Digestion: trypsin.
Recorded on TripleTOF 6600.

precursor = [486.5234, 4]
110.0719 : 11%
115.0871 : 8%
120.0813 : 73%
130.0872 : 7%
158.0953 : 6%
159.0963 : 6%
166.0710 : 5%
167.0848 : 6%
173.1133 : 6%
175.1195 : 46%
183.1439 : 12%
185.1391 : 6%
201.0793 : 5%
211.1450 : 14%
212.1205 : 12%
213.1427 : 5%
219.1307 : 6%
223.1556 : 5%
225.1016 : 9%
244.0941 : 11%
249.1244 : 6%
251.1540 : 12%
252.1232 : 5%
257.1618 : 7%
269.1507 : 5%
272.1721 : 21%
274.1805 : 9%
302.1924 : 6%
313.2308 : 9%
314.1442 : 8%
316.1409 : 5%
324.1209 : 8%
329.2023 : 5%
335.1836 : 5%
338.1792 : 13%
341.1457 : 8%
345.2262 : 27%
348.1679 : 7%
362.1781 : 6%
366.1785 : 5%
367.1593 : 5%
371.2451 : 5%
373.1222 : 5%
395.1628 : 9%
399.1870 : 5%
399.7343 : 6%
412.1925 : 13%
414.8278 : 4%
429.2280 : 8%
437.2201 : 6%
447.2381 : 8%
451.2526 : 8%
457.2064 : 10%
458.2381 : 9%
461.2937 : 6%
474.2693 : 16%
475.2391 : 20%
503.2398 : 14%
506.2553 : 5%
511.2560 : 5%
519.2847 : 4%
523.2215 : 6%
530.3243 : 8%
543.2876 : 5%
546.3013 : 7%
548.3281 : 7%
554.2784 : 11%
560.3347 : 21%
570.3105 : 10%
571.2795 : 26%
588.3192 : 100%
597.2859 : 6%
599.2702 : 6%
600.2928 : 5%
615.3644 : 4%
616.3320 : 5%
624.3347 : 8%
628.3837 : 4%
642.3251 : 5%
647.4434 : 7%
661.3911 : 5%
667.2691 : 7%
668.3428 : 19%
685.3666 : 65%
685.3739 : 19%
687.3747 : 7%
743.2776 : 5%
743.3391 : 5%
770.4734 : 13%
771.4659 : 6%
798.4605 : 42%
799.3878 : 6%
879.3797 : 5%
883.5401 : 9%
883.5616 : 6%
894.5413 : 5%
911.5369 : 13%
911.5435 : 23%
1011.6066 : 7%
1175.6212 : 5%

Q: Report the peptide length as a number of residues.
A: Residues: 17.

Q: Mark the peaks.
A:
- 175.1195: y1
- 345.2262: y3
- 173.1133: y3^2
- 474.2693: y4
- 685.3666: y6
- 251.1540: b2
- 338.1792: b3
- 475.2391: b4
- 588.3192: b5
- 685.3739: b6
- 798.4605: b7
- 399.7343: b7^2
- 911.5435: b8
- 158.0953: y1-17
- 257.1618: y2-17
- 571.2795: y5-17
- 668.3428: y6-17
- 458.2381: y8-18^2
- 570.3105: b5-18
- 223.1556: a2
- 211.1450: internal LP
- 244.0941: internal NE
- 249.1244: internal FT
- 341.1457: internal PNE
- 110.0719: H immonium
- 120.0813: F immonium

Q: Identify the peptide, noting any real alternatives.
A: {"LHSHLPLLVFTPNEAVR": 0.90}